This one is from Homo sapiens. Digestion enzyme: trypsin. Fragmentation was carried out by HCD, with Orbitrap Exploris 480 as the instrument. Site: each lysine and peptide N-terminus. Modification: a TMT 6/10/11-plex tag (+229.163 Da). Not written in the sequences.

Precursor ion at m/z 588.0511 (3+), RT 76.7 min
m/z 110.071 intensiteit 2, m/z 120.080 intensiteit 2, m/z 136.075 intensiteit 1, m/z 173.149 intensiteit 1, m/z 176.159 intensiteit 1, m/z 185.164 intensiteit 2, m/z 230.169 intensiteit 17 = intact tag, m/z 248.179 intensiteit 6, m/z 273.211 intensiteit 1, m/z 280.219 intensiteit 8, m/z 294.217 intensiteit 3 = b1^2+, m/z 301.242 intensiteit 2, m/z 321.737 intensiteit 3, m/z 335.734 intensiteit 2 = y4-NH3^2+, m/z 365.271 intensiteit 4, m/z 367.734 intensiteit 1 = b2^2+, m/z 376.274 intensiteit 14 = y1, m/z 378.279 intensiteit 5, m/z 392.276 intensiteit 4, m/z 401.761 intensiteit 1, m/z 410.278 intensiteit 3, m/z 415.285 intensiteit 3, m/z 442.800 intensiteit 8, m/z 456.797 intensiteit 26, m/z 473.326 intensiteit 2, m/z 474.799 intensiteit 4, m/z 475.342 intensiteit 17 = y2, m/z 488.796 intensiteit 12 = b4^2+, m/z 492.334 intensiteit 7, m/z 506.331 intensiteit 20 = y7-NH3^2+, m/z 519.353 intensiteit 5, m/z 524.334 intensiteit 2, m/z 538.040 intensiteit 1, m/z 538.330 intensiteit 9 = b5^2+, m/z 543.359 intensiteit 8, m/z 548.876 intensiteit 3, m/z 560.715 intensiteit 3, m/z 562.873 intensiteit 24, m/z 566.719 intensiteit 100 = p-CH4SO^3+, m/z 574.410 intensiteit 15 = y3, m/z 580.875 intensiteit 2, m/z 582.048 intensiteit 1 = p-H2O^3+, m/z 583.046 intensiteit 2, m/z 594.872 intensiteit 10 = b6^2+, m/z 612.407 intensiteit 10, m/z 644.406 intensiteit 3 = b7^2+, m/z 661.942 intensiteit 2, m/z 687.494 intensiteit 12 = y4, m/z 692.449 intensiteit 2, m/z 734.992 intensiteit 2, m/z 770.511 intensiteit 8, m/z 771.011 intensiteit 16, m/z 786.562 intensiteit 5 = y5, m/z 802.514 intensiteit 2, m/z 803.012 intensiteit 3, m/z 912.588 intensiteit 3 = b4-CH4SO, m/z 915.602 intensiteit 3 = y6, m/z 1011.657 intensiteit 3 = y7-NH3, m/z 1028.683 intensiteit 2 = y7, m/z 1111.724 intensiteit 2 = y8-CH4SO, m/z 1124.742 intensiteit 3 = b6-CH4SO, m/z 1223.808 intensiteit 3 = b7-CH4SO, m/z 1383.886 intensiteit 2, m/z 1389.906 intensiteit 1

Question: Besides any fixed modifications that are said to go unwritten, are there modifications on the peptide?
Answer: Yes. To report: oxidation on M2.

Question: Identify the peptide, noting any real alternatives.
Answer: KM[Oxidation]LEVLVVK, almost certain, 99%

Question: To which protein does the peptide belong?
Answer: Transient receptor potential cation channel subfamily M member 2 (TRPM2, O94759), residues 1370 to 1378.

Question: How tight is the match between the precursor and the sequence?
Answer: With a calculated m/z of 588.0542, the error comes to -5.2 ppm.